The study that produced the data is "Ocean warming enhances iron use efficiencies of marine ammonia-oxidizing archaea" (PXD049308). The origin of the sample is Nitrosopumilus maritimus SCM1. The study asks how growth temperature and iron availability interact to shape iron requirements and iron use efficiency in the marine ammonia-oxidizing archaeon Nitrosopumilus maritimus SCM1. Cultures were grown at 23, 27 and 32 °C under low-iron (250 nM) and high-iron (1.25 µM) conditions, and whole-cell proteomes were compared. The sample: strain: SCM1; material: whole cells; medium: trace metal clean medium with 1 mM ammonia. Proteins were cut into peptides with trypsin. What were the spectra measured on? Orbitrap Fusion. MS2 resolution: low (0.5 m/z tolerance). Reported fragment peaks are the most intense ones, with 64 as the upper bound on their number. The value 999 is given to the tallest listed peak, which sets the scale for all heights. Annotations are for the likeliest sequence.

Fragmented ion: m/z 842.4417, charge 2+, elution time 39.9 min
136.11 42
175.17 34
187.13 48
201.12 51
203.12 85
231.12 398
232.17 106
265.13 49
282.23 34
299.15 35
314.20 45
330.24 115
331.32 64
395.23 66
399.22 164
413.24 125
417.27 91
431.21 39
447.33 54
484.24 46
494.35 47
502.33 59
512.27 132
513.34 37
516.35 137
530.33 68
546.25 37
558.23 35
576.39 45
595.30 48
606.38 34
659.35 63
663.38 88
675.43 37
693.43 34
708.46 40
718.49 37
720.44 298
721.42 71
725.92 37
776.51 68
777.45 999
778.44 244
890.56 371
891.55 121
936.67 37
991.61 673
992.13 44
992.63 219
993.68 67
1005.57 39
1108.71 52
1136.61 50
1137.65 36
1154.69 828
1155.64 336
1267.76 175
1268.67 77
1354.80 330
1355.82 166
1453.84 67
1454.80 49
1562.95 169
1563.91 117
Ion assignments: 175.17 (y1), 232.17 (y2), 516.35 (y5), 663.38 (y6), 720.44 (y7), 777.45 (y8), 890.56 (y9), 991.61 (y10), 1154.69 (y11), 1267.76 (y12), 1354.80 (y13), 1453.84 (y14), 231.12 (b2), 330.24 (b3), 417.27 (b4), 530.33 (b5), 693.43 (b6), 314.20 (y3-NH3), 1136.61 (y11-H2O), 718.49 (y14-H2O++), 399.22 (b4-H2O), 512.27 (b5-H2O), 675.43 (b6-H2O), 776.51 (b7-H2O), 203.12 (a2), 502.33 (a5), 936.67 (a9), 136.11 (Y immonium), 721.42 (y7 M+1), 778.44 (y8 M+1), 891.55 (y9 M+1), 1155.64 (y11 M+1), 1268.67 (y12 M+1), 1355.82 (y13 M+1), 1454.80 (y14 M+1)
Suggested sequence: TEVSLYTLGGFGQVGR
Posterior probability: 99%
Mods: none; Formula: C75H118N20O24; Calculated monoisotopic mass: 1682.8628 Da; Error: +3.6 ppm; Taxon: Nitrosopumilus maritimus; Order not shown by the fragments: T1-E2, G12-V14